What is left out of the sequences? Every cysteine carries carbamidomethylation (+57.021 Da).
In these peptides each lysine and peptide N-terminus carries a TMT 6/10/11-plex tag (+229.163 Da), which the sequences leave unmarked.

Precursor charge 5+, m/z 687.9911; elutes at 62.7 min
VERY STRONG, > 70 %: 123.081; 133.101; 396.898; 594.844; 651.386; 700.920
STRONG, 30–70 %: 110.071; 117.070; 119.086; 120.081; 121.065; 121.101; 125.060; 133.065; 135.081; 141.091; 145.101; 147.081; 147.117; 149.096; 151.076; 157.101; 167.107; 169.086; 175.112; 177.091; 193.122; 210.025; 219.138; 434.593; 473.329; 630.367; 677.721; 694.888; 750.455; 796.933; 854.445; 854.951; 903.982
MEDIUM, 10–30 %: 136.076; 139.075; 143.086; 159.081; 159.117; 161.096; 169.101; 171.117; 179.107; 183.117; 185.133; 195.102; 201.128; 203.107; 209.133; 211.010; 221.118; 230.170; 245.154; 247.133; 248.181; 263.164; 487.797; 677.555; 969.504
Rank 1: KYSHVNLVVMVDGFEGEKGAVVAGSR
Conf.: 0.90
Also possible: none in contention
Precursor error: +6.9 ppm | Explained intensity: 18% | From protein: Serine--tRNA ligase, cytoplasmic (Sars1, Q3U8N1) | Protein positions: 167-192
Fragment assignments: 630.367 = y11^2, 694.888 = y12^2 +E, 796.933 = y14^2 +GF, 854.445 = y15^2 +D, 903.982 = y16^2 +V, 969.504 = y17^2 +M, 487.797 = b4^2, 110.071 = imm H, 120.081 = imm F, 136.076 = imm Y, 230.170 = intact tag, 854.951 = y15^2 iso1

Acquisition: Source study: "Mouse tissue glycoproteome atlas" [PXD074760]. organism=Mus musculus. Sample details: strain: C57BL/6N; material: small intestine; extract: glycopeptide enriched (ZIC-HILIC); sex: 5 male and 5 female mice plus pooled reference in one TMT set. Protein cleavage by trypsin. Peptides were fragmented with HCD and the spectra were recorded on Orbitrap Exploris 240.